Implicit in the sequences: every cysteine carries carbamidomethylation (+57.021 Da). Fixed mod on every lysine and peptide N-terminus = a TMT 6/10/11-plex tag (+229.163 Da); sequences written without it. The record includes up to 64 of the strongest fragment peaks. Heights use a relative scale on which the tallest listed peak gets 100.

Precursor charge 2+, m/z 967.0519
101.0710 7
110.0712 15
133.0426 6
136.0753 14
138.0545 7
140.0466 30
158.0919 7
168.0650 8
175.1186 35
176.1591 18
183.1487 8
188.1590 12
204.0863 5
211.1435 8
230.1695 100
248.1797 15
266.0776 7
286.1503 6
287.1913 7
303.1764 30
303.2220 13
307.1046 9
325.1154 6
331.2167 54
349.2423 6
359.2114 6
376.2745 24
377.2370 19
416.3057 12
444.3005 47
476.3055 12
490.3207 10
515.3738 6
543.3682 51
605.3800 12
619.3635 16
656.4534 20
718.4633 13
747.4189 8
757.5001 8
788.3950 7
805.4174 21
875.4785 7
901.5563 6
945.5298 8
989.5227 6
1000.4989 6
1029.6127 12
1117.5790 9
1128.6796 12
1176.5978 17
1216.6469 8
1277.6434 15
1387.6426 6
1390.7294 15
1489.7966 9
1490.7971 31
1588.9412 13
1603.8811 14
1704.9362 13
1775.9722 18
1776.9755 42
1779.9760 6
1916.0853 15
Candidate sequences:
#1 TIVLTGSQVPIYEQR, probability 99%
Molecular formula: C84[13C]4H146N21[15N]O26
Calculated mass: 1932.0883 Da
Precursor mass error: +0.5 ppm
Bonds covered: 10 of 14
Protein: asparaginase (NEMVEDRAFT_v1g83566, A7RJ51)
Position in protein: 143-157
Species: Nematostella vectensis
Neutral mass: 1932.089 Da
Annotated peaks: [(175.1186, "y1"), (303.1764, "y2"), (805.4174, "y6"), (1176.5978, "y10"), (1277.6434, "y11"), (1390.7294, "y12"), (1489.7966, "y13"), (331.2167, "b1"), (444.3005, "b2"), (543.3682, "b3"), (656.4534, "b4"), (757.5001, "b5"), (901.5563, "b7"), (1029.6127, "b8"), (1128.6796, "b9"), (158.0919, "y1-NH3"), (286.1503, "y2-NH3"), (788.3950, "y6-NH3"), (303.2220, "a1"), (416.3057, "a2"), (515.3738, "a3"), (183.1487, "internal-PI-CO"), (211.1435, "internal-PI"), (101.0710, "immonium Q"), (136.0753, "immonium Y"), (230.1695, "tag ion")]

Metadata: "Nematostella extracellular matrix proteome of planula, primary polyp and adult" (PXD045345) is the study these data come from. Organism of origin: Nematostella vectensis. Sample details: material: decellularized mesoglea (extracellular matrix). Proteins were digested with trypsin. Instrument: Q Exactive.